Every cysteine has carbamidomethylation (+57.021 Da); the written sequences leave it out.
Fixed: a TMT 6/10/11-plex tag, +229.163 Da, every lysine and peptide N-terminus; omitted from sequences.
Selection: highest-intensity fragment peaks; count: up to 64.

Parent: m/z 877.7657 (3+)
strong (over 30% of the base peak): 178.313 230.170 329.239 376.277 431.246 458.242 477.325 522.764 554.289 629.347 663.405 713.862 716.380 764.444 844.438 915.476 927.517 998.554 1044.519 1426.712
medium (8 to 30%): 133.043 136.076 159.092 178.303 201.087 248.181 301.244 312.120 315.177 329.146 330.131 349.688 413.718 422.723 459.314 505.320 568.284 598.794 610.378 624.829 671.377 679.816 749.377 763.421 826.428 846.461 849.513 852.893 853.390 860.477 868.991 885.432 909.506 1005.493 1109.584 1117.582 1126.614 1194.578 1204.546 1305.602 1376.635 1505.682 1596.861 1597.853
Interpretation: SNPTSQAECTAEQAYTWTK, confident, 99%
PTMs: only the fixed ones
Chemical formula: C107[13C]8H177N27[15N]2O39S
Theoretical neutral mass: 2630.2688 Da
Precursor error: +2.4 ppm
Cleavages seen: 15 of 18
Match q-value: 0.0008
Species: Arabidopsis thaliana
Measured neutral mass: 2630.275 Da
Peptide ends: one end was not made by the enzyme
Order not fixed by the main ion series: S1-N2, P3-T4, Y15-T16
Labelled peaks: 376.28 = y1 +K, 477.33 = y2 +T, 663.41 = y3 +W, 927.52 = y5 +YT, 998.55 = y6 +A, 1126.61 = y7 +Q, 431.25 = b2 +SN, 629.35 = b4 +PT, 716.38 = b5 +S, 844.44 = b6 +Q, 915.48 = b7 +A, 1044.52 = b8 +E, 1204.55 = b9 +C, 1305.60 = b10 +T, 1376.64 = b11 +A, 1505.68 = b12 +E, 459.31 = y2-H2O, 909.51 = y5-H2O, 1109.58 = y7-NH3, 885.43 = y13-H2O(2+), 826.43 = b6-H2O, 201.09 = internal-AE, 329.15 = internal-QAE, 133.04 = immonium C(cam), 136.08 = immonium Y, 159.09 = immonium W, 230.17 = intact tag

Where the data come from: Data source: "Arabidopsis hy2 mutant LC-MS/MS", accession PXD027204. The sample under study is from Arabidopsis thaliana. Experimental condition: strain: Col-4; material: seedlings; genotype: wild type; medium: half-strength Murashige and Skoog, 1% sucrose, agar; fraction: 5. The digesting enzyme was trypsin. Instrument used: Orbitrap Fusion Lumos. Fragmentation used: HCD.